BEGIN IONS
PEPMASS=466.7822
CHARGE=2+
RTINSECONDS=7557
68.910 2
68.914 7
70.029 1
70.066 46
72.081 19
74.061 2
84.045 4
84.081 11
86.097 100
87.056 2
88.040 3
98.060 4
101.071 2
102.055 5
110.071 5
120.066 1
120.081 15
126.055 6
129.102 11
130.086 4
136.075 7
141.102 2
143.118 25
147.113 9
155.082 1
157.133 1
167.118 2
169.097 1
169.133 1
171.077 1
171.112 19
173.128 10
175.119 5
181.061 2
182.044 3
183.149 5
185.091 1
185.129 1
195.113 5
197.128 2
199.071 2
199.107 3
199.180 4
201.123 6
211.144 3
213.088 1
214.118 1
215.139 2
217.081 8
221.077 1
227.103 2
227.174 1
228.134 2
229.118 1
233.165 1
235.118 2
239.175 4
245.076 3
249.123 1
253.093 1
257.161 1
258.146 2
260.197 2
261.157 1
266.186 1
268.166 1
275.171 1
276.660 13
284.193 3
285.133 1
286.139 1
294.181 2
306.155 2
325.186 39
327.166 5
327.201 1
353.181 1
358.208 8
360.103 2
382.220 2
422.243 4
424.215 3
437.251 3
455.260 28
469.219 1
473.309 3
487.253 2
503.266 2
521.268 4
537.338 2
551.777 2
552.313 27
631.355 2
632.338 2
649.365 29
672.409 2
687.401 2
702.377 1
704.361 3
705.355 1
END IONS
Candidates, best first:
- GLLPPPPGGK (firm, 99%)
Modifications: none
Monoisotopic mass: 931.5491 Da
Explained intensity: 65%
Backbone bonds with an ion: 7 of 9
Protein match: Adaptin ear-binding coat-associated protein 1 (necap1, Q6PC36)
Position in protein: 181-190
Organism: Danio rerio
Precursor neutral mass: 931.550 Da
Peak labels:
ion	m/z
Imm-P	70.07
Imm-K-17	84.08
Imm-L/I	86.10
y1-18	129.10
y1-17	130.09
a2	143.12
y1	147.11
internal-PG	155.08
internal-PP-28	167.12
b2	171.11
internal-LP-28	183.15
internal-PP	195.11
internal-LL-28	199.18
internal-LP	211.14
internal-LL	227.17
y5^2	228.13
y3	261.16
b3-18	266.19
y6^2	276.66
b3	284.19
y7^2	325.19
y4	358.21
y5	455.26
y6	552.31
y7-17	632.34
y7	649.37
b7	672.41

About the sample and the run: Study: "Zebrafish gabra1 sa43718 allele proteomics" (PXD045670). The sample was sourced from Danio rerio. Experimental condition: material: whole brain homogenate. Enzyme used for proteolysis: trypsin. The instrument used was Q Exactive.